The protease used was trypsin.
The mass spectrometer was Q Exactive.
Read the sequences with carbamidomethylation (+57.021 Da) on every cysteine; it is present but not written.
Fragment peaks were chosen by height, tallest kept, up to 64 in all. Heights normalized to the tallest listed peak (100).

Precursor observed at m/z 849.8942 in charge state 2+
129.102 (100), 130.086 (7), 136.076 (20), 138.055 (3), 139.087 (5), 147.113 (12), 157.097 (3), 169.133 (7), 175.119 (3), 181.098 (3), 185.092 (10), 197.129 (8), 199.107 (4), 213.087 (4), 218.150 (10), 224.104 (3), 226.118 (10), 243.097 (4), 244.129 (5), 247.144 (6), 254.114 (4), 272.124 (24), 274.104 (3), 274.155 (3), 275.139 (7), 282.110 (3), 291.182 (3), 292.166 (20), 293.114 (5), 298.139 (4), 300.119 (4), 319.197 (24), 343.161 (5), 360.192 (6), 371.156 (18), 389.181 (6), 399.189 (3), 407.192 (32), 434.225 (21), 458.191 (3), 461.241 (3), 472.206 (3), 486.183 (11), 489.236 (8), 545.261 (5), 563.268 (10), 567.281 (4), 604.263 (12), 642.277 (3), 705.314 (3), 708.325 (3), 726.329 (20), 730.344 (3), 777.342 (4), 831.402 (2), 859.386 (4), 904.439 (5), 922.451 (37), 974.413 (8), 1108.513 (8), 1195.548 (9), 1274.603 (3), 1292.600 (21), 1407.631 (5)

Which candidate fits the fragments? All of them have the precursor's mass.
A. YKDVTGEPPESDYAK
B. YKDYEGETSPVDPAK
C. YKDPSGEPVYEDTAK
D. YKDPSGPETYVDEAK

It's C: YKDPSGEPVYEDTAK. Matched b and y fragment ions: 6 for A, 6 for B, 14 for C and 8 for D.

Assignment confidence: 0.99
Annotated peaks: 129.102 -> y1-H2O; 130.086 -> y1-NH3; 136.076 -> imm Y; 147.113 -> y1; 157.097 -> internal PS-CO; 169.133 -> internal PV-CO; 185.092 -> internal PS; 197.129 -> internal PV; 213.087 -> internal DP; 218.150 -> y2; 244.129 -> internal KD; 274.104 -> internal SGE; 274.155 -> b2-H2O; 275.139 -> b2-NH3; 282.110 -> internal DPS-H2O; 292.166 -> b2; 293.114 -> internal YE; 300.119 -> internal DPS; 319.197 -> y3; 360.192 -> internal PVY; 371.156 -> internal PSGE; 407.192 -> b3; 434.225 -> y4; 489.236 -> internal EPVY; 545.261 -> y5-H2O; 563.268 -> y5; 567.281 -> internal PSGEPV; 604.263 -> internal PVYED; 705.314 -> internal PVYEDT; 708.325 -> y6-H2O; 726.329 -> y6; 777.342 -> b7; 904.439 -> y8-H2O; 922.451 -> y8; 1108.513 -> y10; 1195.548 -> y11; 1292.600 -> y12; 1407.631 -> y13